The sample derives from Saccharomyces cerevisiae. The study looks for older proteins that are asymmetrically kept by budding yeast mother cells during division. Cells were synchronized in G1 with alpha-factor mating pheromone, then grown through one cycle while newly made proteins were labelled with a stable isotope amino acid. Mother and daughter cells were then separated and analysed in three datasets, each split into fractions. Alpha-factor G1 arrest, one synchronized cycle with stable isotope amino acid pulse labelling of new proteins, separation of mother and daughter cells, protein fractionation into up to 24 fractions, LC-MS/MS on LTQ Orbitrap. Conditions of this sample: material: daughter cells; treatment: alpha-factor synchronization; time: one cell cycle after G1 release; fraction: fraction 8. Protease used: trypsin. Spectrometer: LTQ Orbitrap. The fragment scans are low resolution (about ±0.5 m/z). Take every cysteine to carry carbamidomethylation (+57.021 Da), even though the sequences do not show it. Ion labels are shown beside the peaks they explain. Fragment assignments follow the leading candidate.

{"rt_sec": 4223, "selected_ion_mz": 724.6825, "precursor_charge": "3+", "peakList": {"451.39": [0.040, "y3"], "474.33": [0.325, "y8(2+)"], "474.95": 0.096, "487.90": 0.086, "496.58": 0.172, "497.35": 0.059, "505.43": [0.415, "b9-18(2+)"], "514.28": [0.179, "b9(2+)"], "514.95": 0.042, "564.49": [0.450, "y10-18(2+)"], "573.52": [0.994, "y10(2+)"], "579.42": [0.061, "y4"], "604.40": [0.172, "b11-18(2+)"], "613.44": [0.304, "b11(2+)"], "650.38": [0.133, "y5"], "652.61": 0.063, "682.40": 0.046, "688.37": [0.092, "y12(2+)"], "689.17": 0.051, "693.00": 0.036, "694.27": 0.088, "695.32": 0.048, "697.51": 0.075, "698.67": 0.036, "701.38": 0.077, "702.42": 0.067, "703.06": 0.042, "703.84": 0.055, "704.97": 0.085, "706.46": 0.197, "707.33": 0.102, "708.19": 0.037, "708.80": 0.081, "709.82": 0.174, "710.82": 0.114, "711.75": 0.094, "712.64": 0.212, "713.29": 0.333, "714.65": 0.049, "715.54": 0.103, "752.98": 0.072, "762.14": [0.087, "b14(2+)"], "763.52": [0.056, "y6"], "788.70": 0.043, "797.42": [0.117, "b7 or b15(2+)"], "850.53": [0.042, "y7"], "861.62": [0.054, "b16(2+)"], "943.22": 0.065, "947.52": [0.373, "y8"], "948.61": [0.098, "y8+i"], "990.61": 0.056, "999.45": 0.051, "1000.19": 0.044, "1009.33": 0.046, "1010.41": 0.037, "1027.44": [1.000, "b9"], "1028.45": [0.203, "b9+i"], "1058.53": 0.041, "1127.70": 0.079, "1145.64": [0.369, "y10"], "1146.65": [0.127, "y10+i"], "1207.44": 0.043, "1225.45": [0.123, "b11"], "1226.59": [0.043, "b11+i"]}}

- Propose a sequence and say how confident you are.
  * NTDHSNQTEPTPSLAQYLR: 99%

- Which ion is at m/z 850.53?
  For m/z 850.53, the assignment is y7: the last 7 residues (SLAQYLR), charge 1+.

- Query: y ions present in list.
  y3, y4, y5, y6, y7, y8, y10 and y12.